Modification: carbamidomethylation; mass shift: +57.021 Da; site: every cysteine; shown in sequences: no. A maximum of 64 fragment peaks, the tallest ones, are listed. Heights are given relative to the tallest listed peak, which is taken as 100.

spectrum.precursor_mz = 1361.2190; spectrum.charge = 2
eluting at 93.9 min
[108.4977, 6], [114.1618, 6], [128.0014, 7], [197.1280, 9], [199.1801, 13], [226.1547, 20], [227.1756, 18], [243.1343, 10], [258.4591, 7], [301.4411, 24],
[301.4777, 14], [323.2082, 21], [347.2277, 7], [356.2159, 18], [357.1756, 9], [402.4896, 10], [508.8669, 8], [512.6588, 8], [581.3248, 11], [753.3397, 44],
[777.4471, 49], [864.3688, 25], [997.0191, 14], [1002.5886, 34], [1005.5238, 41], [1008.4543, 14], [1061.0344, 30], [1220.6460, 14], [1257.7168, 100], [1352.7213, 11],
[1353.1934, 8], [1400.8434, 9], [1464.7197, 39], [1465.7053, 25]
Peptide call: LLELDQPPKADEDPGTPKPVSFTVK
Assignment confidence: 0.90
PTMs: none
Formula: C123H197N29O40
Precursor mass error: -1.4 ppm
Explained intensity: 67%
Backbone bonds with an ion: 9 of 24
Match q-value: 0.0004
Peak annotations: y3 at 347.23, y5 at 581.32, y7 at 777.45, y9 at 1002.59, y12 at 1257.72, y19^2+ at 1005.52, b2 at 227.18, b3 at 356.22, b11 at 1220.65, b13 at 1464.72, y19-NH3^2+ at 997.02, y20-NH3^2+ at 1061.03, a2 at 199.18, internal PV at 197.13, internal PK at 226.15, internal LE at 243.13, internal PPK at 323.21, internal LDQ at 357.18

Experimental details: Source species: Sus scrofa domesticus. enzyme=trypsin. Precursors were fragmented using HCD; instrument: Q Exactive HF.